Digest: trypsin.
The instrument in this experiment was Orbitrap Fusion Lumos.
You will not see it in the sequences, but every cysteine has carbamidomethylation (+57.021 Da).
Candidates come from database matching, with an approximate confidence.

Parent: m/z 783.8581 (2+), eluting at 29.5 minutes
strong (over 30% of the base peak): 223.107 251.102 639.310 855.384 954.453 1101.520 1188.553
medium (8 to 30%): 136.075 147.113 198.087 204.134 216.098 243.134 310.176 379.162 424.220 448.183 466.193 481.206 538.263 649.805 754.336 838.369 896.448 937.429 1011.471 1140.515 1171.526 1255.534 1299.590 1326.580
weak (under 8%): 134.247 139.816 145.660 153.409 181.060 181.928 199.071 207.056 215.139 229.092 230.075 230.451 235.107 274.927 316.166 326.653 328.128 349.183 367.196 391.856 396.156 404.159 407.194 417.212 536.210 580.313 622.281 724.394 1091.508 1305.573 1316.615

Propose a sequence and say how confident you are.
1) SYQSFVTDTNNYK (high)

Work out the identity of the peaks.
| m/z | ion |
|---|---|
| 136.075 | imm(Y) |
| 147.113 | y1 |
| 198.087 | int. QS-H2O |
| 216.098 | int. QS |
| 223.107 | a2 |
| 229.092 | int. NN |
| 235.107 | int. SF |
| 251.102 | b2 |
| 310.176 | y2 |
| 379.162 | b3 |
| 407.194 | y3-NH3 |
| 424.220 | y3 |
| 448.183 | b4-H2O |
| 466.193 | b4 |
| 538.263 | y4 |
| 622.281 | y5-NH3 |
| 639.310 | y5 |
| 649.805 | y11-H2O 2+ |
| 754.336 | y6 |
| 855.384 | y7 |
| 937.429 | y8-NH3 |
| 954.453 | y8 |
| 1101.520 | y9 |
| 1171.526 | y10-NH3 |
| 1188.553 | y10 |
| 1299.590 | y11-NH3 |
| 1316.615 | y11 |

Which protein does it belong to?
Endonuclease/exonuclease/phosphatase (Fjoh_0074, A5FNW0), residues 955 to 967.

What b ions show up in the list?
b2, b3 and b4.

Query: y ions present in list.
y1, y2, y3, y4, y5, y6, y7, y8, y9, y10 and y11.